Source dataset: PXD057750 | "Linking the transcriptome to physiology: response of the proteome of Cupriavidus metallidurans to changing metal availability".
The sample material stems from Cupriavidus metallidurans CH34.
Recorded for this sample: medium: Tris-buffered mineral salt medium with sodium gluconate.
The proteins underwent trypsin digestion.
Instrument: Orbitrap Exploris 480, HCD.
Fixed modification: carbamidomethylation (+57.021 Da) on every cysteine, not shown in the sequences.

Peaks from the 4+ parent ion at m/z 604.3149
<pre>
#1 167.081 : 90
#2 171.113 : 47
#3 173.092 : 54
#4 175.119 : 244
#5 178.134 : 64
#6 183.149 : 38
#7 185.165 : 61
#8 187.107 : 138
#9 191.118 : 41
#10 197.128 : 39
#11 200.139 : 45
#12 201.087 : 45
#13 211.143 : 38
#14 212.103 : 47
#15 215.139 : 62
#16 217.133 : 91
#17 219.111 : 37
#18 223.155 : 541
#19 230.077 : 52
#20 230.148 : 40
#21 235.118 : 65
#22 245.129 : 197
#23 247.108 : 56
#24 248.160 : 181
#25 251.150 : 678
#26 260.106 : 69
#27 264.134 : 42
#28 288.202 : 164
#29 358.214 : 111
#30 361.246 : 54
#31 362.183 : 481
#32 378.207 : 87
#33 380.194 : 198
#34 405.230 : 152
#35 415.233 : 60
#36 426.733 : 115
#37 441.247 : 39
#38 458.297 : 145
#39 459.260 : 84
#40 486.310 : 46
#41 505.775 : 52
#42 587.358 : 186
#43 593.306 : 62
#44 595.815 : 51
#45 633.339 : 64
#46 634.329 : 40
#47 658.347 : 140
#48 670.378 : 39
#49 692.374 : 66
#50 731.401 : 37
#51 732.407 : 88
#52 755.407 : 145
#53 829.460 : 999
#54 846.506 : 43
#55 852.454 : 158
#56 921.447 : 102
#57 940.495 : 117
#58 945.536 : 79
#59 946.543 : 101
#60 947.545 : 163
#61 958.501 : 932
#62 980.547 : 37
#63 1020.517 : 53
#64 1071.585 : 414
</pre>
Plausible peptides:
#1 QYNSIKPFLINDEPPPEKER, tentative
Precursor neutral mass: 2413.230 Da
Peaks accounted for: 175.12 y(1), 852.45 y(7), 755.41 y(6), 658.35 y(5), 426.73 y(7)²⁺, 378.21 y(6)²⁺, 415.23 y(3)-NH3, 264.13 a(2)